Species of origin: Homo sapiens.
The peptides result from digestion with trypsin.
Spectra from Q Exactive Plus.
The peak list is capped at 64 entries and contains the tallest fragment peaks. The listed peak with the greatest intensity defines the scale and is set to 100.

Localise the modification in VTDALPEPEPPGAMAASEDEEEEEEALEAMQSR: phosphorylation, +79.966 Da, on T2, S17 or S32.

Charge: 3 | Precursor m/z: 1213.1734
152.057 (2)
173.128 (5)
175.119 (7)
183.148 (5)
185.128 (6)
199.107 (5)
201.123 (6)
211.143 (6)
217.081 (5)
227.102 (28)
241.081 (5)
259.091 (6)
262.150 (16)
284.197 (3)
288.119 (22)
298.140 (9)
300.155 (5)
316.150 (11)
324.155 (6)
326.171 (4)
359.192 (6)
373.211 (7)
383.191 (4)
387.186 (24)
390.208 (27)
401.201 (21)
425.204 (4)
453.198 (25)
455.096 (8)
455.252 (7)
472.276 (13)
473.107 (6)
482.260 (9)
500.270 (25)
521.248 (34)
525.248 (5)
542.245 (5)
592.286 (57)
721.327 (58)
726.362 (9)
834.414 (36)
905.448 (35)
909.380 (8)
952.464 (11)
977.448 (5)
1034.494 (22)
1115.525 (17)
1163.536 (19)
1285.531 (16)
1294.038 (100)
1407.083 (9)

Site: S17. Peptide: VTDALPEPEPPGAMAAS(+79.97)EDEEEEEEALEAMQSR. Putting the modification on S17 matches b3 at 316.150, b4 at 387.186 and b5 at 500.270; putting it on T2 does not. Take y5 at 592.286, y6 at 721.327 and y7 at 834.414: this evidence fits S17 and not S32.

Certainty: high, 99%
Explained peaks:
m/z 173.128: a2
m/z 175.119: y1
m/z 183.148: internal LP-CO
m/z 185.128: internal AL
m/z 199.107: internal PE-CO
m/z 201.123: b2
m/z 211.143: internal LP
m/z 217.081: internal TD
m/z 227.102: internal PE
m/z 241.081: internal EE-H2O
m/z 259.091: internal EE
m/z 262.150: y2
m/z 288.119: internal TDA
m/z 298.140: b3-H2O
m/z 300.155: internal DAL
m/z 316.150: b3
m/z 324.155: internal PEP
m/z 359.192: a4
m/z 387.186: b4
m/z 390.208: y3
m/z 401.201: internal TDAL
m/z 453.198: internal PEPE
m/z 472.276: a5
m/z 482.260: b5-H2O
m/z 500.270: b5
m/z 521.248: y4
m/z 525.248: internal PPGAMA
m/z 592.286: y5
m/z 721.327: y6
m/z 726.362: b7
m/z 834.414: y7
m/z 905.448: y8
m/z 952.464: b9
m/z 1034.494: y9
m/z 1163.536: y10